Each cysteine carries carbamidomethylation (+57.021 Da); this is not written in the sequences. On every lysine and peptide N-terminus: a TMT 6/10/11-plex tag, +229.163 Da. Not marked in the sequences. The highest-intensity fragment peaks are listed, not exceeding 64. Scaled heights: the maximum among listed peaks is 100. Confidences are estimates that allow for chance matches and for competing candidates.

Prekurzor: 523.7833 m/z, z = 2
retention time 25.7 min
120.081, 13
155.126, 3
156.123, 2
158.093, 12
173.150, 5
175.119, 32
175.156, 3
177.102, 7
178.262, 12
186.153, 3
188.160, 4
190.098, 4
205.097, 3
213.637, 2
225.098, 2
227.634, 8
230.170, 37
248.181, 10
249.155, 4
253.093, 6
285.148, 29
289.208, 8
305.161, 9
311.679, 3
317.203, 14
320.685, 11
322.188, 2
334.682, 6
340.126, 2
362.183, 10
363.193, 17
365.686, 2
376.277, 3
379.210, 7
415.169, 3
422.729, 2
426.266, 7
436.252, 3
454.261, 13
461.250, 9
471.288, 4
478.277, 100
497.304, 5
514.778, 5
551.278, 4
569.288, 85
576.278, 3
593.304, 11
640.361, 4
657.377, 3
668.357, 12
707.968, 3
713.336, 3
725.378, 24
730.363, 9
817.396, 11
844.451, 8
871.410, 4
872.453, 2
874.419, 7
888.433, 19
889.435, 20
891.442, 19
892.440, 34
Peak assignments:
ion	m/z
y1	175.119
y2	322.188
y3	379.210
y4	478.277
y5	593.304
y6	730.363
y6^2+	365.686
b1	317.203
b2	454.261
b3	569.288
b4	668.357
b4^2+	334.682
b5	725.378
b5^2+	363.193
b6	872.453
y1-NH3	158.093
y2-NH3	305.161
y3-NH3	362.183
y4-NH3	461.250
y5-NH3	576.278
y6-NH3	713.336
b2-H2O	436.252
b3-H2O	551.278
a1	289.208
a2	426.266
a4	640.361
a6	844.451
precursor-H2O^2+	514.778
int(GF-CO)	177.102
int(GF)	205.097
int(HD-CO)	225.098
int(HD)	253.093
immonium F	120.081
intact tag	230.170
Shortlist:
1) SHDVGFR	almost certain, 99%
PTMs: only the fixed ones
Monoisotopic mass: 1045.5508 Da
Mass error: +1.2 ppm
Cleavages seen: 6 of 6
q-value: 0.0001
Protein match: LIM domain and actin binding 1 (Lima1, G3HX69)
Residues: 726-732
Species: Cricetulus griseus
Precursor neutral mass: 1045.552 Da

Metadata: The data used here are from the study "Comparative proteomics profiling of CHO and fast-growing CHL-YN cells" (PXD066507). The specimen is from Cricetulus griseus. Recorded for this sample: tmt channels: CHO-K1-IgG cells, CHL-YN-IgG cells, lung tissue (triplicates); fraction: 24. Protease used: trypsin. Acquisition: HCD on Orbitrap Fusion Lumos.